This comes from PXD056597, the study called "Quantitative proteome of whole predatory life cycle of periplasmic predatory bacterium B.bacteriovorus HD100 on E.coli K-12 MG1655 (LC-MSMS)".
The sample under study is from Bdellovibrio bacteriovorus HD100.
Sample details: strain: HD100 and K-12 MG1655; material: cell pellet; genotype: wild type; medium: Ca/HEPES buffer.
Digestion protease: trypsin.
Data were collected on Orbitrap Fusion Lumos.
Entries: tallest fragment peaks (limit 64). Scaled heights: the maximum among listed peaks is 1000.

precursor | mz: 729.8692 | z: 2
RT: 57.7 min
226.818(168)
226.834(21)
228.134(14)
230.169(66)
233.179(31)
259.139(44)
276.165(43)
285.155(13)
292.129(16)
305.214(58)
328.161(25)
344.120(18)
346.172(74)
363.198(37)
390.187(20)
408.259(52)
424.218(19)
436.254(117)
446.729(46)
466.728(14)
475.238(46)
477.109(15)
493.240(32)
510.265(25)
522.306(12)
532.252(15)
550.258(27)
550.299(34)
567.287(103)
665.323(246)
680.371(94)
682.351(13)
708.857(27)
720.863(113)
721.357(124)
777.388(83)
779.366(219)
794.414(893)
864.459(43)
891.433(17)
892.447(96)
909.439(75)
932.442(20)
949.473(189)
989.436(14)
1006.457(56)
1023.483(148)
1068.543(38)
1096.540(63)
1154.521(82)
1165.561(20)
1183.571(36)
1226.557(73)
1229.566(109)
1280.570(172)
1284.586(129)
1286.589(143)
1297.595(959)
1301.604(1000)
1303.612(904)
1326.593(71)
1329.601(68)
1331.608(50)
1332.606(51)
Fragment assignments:
int. NL 228.134
y2-NH3 259.139
y2 276.165
int. NLG 285.155
int. GFS 292.129
tag ion 305.214
int. NDN 344.120
y3-NH3 346.172
y3 363.198
a1 408.259
b1 436.254
y4-NH3 493.240
y4 510.265
a2 522.306
y5-NH3 550.258
b2 550.299
y5 567.287
b3 665.323
y6 680.371
p-H2O 2+ 720.863
p-NH3 2+ 721.357
y7-NH3 777.388
b4 779.366
y7 794.414
a5 864.459
y8-H2O 891.433
b5 892.447
y8 909.439
b6-NH3 932.442
b6 949.473
y9-NH3 1006.457
y9 1023.483
a7 1068.543
b7 1096.540
b8-H2O 1165.561
b8 1183.571
Match: (+304.21)-MNDNLGFSTR
Estimated probability: 99%
Molecular formula: C55[13C]7H100N16[15N]2O20S | Precursor mass error: -1.3 ppm | Backbone bonds with an ion: 8 of 9 | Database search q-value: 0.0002 | Source protein: Cystathionine gamma-lyase (metB, Q6MGX4) | Stretches of unproven order: T9-R10